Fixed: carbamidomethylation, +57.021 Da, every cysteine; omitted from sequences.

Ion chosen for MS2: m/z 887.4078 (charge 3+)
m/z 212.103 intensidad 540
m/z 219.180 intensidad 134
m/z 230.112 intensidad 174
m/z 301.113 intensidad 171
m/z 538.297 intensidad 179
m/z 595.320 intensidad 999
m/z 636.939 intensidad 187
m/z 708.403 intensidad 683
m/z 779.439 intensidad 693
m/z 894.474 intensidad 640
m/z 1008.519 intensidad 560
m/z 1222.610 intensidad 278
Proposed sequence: ASAVDAM[+15.9949]DFINDATDVNDALGYVTR
Match confidence: probable
Monoisotopic mass: 2659.2072 Da | Mass error: -2.1 ppm | Bond coverage: 8 of 24 | Source protein: Collagen alpha-1(VI) chain (COL6A1, P12109) | Residues: 901-925 | Observed mass: 2659.202 Da | Specificity: one end was not made by the enzyme
Fragment matches:
- b3-H2O, 212.103
- b3, 230.112
- internal-NDA, 301.113
- y4, 538.297
- y5, 595.320
- y6, 708.403
- y7, 779.439
- y8, 894.474
- y9, 1008.519
- y11, 1222.610

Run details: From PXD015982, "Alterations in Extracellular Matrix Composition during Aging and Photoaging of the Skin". The sample material stems from Homo sapiens. Sample details: material: skin, hip. Peptides were produced with trypsin as the protease. MS used: LTQ Orbitrap Velos.